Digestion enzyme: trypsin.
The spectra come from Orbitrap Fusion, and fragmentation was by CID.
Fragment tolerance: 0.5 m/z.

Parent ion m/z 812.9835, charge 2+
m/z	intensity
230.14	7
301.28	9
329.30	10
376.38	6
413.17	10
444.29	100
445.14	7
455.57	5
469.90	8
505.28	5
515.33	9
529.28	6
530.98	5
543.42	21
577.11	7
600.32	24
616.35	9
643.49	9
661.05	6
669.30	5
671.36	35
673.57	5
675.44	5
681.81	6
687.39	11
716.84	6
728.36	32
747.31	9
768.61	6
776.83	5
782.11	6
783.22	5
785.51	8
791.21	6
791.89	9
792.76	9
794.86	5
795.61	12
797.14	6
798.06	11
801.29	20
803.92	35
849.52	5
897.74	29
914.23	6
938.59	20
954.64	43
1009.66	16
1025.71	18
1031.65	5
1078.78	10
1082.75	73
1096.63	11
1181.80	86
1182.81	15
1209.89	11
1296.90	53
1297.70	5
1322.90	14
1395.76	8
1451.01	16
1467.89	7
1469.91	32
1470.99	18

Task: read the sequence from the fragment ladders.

Precursor (2+) at m/z 812.9835: neutral mass 1623.952 Da.

The y ions, taken from the C-terminus, build up from water plus a proton (19.018):
y 529.28: +510.26 = a gap that this step does not resolve
y 616.35: +87.07 = S
y 687.39: +71.04 = A
y 897.74: +210.35 = tentatively L/I + P, order unknown
y 954.64: +56.90 = G
y 1025.71: +71.07 = A
y 1082.75: +57.04 = G
y 1181.80: +99.05 = V
y 1296.90: +115.10 = D
Delta mass, final y ion to intact peptide (MH+): 328.06 = V with the terminal +229.16

b series, read from the N-terminus, starting from a proton (1.007):
b1 329.30: +328.29 = V with the terminal +229.16
b2 444.29: +114.99 = D
b3 543.42: +99.13 = V
b4 600.32: +56.90 = G
b5 671.36: +71.04 = A
b6 728.36: +57.00 = G
b8 938.59: +210.23 = tentatively L/I + P, order unknown
b9 1009.66: +71.07 = A
b10 1096.63: +86.97 = S
b11 1209.89: +113.26 = L/I
b12 1322.90: +113.01 = L/I
b13 1451.01: +128.11 = Q
Delta mass, final b ion to full peptide (MH+ minus water): 155.94 = R

These singly charged ions give only part of the sequence: (+229.16)-VDVGAG[210.23 Da]ASLLQR. L is written for L/I.

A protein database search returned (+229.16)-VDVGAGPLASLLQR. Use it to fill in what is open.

210.23: PL, 210.137 by calculation
Calculated mass 1623.951 Da; observed 1623.952 Da.

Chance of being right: 0.99
Identified fragments: {"a1": 301.28, "b1": 329.30, "b2": 444.29, "b2 iso1": 445.14, "a3": 515.33, "y4": 529.28, "b3": 543.42, "b4": 600.32, "y5": 616.35, "a5": 643.49, "b5": 671.36, "y6": 687.39, "b6": 728.36, "precursor-18^2+": 803.92, "y8": 897.74, "b8": 938.59, "y9": 954.64, "b9": 1009.66, "y10": 1025.71, "b10-18": 1078.78, "y11": 1082.75, "b10": 1096.63, "y12": 1181.80, "y12 iso1": 1182.81, "b11": 1209.89, "y13": 1296.90, "b12": 1322.90, "b13": 1451.01}